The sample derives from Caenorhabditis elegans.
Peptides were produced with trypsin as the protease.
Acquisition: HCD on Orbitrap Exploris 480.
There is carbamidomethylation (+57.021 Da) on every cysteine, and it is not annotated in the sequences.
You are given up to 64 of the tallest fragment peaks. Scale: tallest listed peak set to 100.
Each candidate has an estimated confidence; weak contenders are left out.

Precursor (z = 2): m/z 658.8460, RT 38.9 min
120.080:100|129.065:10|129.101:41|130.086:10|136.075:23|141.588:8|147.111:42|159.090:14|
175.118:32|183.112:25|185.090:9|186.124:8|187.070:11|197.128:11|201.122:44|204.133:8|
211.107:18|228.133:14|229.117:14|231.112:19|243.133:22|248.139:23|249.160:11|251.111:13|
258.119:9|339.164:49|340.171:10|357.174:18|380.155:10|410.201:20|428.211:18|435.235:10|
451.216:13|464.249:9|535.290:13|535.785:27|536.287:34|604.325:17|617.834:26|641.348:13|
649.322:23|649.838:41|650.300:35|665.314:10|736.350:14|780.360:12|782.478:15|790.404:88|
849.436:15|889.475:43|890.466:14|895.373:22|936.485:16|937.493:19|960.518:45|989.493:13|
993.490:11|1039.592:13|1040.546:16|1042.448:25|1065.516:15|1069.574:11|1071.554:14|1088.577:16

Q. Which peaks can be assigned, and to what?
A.
mz,ion
147.111,y1 +K
604.325,y5
790.404,y6 +W
889.475,y7 +V
960.518,y8 +A
1088.577,y9 +Q
229.117,b2 +EV
357.174,b3 +Q
428.211,b4 +A
129.101,y1-18
130.086,y1-17
1071.554,y9-17
535.785,y9-18^2
211.107,b2-18
339.164,b3-18
410.201,b4-18
201.122,a2
649.838,prec-18^2
228.133,internal VQ
159.090,W immonium
536.287,y9-18^2+i

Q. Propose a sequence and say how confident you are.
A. EVQAVWEQSLK
Assignment confidence: 99%

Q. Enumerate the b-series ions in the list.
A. b2, b3 and b4.

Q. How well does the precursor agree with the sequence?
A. Referenced to the computed m/z of 658.8459, the error is +0.2 ppm.